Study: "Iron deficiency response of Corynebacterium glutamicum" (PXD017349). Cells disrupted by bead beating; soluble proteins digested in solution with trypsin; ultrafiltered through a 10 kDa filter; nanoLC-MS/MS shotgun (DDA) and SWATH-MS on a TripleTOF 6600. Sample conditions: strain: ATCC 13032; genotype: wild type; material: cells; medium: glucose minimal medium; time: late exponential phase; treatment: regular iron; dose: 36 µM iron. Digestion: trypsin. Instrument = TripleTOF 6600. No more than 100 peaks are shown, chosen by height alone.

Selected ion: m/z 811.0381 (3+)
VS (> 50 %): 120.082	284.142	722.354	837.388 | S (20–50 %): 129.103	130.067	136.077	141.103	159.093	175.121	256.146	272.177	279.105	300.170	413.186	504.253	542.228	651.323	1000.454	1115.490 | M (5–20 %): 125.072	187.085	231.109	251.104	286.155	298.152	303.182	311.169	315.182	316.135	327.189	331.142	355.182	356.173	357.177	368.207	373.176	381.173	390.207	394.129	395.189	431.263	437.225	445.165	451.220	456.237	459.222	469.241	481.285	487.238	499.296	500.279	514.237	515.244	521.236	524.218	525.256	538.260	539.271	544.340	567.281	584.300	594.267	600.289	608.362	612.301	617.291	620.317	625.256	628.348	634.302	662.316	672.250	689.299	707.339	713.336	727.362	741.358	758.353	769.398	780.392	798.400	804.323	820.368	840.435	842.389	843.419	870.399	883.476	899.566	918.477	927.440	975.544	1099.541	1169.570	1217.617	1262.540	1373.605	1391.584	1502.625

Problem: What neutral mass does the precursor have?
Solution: Neutral mass = 3 × (m/z − 1.00728) = 2430.092 Da.

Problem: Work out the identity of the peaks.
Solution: 175.121 -> y(1), 303.182 -> y(2), 390.207 -> y(3), 504.253 -> y(4), 651.323 -> y(5), 722.354 -> y(6), 837.388 -> y(7), 1000.454 -> y(8), 1115.490 -> y(9), 1262.540 -> y(10), 1391.584 -> y(11), 300.170 -> b(2), 499.296 -> b(4), 628.348 -> b(5), 456.237 -> b(7)++, 1169.570 -> b(9), 286.155 -> y(2)-NH3, 373.176 -> y(3)-NH3, 634.302 -> y(5)-NH3, 820.368 -> y(7)-NH3, 1373.605 -> y(11)-H2O, 1502.625 -> y(12)-H2O, 481.285 -> b(4)-H2O, 707.339 -> b(11)-H2O++, 272.177 -> a(2), 256.146 -> int. PW-CO, 284.142 -> int. PW, 315.182 -> int. WK, 413.186 -> int. EPW, 542.228 -> int. EPWE, 689.299 -> int. PWEEF, 804.323 -> int. PWEEFD, 120.082 -> F immonium, 136.077 -> Y immonium, 159.093 -> W immonium

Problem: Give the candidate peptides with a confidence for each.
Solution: LWKAEPWEEFDYDAFNSQR - high

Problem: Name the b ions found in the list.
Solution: b2, b4, b5, b7 and b9.

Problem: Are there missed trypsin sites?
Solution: It contains 1, located after K3.

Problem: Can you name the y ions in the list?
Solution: y1, y2, y3, y4, y5, y6, y7, y8, y9, y10 and y11.